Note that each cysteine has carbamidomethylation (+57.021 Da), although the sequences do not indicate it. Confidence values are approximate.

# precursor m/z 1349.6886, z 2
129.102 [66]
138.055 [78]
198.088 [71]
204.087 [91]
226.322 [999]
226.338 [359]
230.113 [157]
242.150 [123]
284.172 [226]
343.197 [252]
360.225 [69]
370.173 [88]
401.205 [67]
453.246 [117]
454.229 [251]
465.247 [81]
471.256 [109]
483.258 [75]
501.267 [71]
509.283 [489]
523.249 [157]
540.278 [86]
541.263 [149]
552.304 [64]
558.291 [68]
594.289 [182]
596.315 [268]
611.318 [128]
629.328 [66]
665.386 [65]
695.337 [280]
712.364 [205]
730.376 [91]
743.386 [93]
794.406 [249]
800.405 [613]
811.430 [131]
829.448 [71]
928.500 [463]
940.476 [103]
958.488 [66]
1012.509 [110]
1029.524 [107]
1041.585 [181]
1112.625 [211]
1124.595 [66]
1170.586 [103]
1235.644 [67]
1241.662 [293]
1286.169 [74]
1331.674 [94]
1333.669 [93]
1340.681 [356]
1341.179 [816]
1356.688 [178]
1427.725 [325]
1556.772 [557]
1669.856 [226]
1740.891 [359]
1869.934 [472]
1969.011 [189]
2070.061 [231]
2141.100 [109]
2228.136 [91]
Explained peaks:
| m/z | ion |
|---|---|
| 284.172 | y2 +HK |
| 509.283 | y4 +PQ |
| 596.315 | y5 +S |
| 743.386 | y6 +F |
| 800.405 | y7 +G |
| 928.500 | y8 +K |
| 1041.585 | y9 +I |
| 1112.625 | y10 +A |
| 1241.662 | y11 +E |
| 1356.688 | y12 +D |
| 1427.725 | y13 +A |
| 1556.772 | y14 +E |
| 1669.856 | y15 +I |
| 1740.891 | y16 +A |
| 1869.934 | y17 +E |
| 1969.011 | y18 +V |
| 2070.061 | y19 +T |
| 2141.100 | y20 +A |
| 2228.136 | y21 +S |
| 230.113 | b2 +QT |
| 343.197 | b3 +L |
| 471.256 | b4 +Q |
| 558.291 | b5 +S |
| 629.328 | b6 +A |
| 730.376 | b7 +T |
| 829.448 | b8 +V |
| 958.488 | b9 +E |
| 1029.524 | b10 +A |
| 129.102 | y1-H2O |
| 453.246 | b4-H2O |
| 454.229 | b4-NH3 |
| 540.278 | b5-H2O |
| 541.263 | b5-NH3 |
| 611.318 | b6-H2O |
| 712.364 | b7-H2O |
| 811.430 | b8-H2O |
| 940.476 | b9-H2O |
| 1012.509 | b10-NH3 |
| 1124.595 | b11-H2O |
| 1340.681 | parent-H2O^2 |
| 1341.179 | parent-NH3^2 |
| 242.150 | int. LQ |
| 401.205 | int. ATVE |
Top candidate: QTLQSATVEAIEADEAIKGFSPQHK [99%]
Modifications: none
Molecular formula: C117H188N32O41
Precursor error: +0.6 ppm
Explained intensity: 73%
Bond coverage: 21 of 24
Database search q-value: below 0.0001
Protein match: Protein phosphatase 3 catalytic subunit alpha (Ppp3ca, P63329)
Protein positions: 442-466
Neutral mass: 2697.363 Da
Residues the ladder does not order: Q1-T2, P22-Q23, H24-K25

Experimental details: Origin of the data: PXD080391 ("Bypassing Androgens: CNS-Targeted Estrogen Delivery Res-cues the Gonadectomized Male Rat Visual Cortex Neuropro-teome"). Taxon: Rattus norvegicus. Sample details: strain: Brown Norway; material: visual cortex; treatment: orchiectomy. Digestion of the proteins employed trypsin. Which instrument? Orbitrap Exploris 480.